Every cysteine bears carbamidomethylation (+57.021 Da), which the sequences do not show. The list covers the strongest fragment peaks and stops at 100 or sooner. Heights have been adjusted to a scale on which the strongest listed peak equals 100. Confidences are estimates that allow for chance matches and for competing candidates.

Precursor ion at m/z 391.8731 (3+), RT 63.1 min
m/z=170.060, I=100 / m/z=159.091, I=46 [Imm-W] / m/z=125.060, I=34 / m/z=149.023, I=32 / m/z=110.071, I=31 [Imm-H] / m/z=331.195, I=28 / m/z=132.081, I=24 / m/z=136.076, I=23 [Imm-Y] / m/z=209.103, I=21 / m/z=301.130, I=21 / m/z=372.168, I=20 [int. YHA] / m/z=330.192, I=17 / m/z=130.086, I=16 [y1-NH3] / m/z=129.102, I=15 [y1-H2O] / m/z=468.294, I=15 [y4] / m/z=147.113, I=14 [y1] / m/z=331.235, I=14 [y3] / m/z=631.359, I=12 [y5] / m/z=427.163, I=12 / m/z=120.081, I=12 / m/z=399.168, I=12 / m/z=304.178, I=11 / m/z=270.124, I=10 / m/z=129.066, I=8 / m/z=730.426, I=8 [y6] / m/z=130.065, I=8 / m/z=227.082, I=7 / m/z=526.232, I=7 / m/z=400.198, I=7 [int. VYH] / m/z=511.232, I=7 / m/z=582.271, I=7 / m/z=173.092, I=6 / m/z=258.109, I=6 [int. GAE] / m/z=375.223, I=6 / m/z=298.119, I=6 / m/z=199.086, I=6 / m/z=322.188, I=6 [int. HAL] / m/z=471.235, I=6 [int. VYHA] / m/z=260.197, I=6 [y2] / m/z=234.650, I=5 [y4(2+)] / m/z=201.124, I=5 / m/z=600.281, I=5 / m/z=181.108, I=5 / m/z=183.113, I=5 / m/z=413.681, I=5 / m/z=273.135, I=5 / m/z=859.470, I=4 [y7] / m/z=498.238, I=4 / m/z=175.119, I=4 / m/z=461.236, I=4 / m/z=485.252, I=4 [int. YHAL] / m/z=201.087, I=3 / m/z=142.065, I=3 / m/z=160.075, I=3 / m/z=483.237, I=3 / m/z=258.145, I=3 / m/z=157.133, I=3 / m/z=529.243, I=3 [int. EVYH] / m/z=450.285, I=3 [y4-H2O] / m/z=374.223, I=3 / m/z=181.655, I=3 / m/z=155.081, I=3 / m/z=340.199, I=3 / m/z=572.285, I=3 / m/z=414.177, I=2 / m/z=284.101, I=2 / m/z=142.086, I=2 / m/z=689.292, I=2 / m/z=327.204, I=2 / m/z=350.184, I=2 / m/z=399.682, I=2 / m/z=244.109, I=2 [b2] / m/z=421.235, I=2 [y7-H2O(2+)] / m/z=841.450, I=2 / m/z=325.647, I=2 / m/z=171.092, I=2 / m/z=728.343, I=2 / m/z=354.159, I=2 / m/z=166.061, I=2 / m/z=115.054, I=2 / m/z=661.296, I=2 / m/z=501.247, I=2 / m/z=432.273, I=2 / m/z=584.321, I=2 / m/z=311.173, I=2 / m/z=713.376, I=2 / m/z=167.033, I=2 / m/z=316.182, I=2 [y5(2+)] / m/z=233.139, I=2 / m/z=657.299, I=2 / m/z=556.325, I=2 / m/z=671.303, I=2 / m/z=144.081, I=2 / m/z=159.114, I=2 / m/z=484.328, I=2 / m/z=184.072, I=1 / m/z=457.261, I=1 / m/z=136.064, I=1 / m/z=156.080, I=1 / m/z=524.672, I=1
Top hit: WGAEVYHALK [confident]
Share of listed intensity explained: 33%
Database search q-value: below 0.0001
Measured neutral mass: 1172.597 Da
Residues the ladder does not order: W1-G2

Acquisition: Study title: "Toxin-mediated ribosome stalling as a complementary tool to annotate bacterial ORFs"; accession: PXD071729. Sample origin: Mycobacterium tuberculosis H37Rv. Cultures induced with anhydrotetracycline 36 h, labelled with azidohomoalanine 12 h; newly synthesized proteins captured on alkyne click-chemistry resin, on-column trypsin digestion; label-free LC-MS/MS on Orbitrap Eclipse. Proteins were subjected to digestion with trypsin. Analysis was carried out on Orbitrap Eclipse.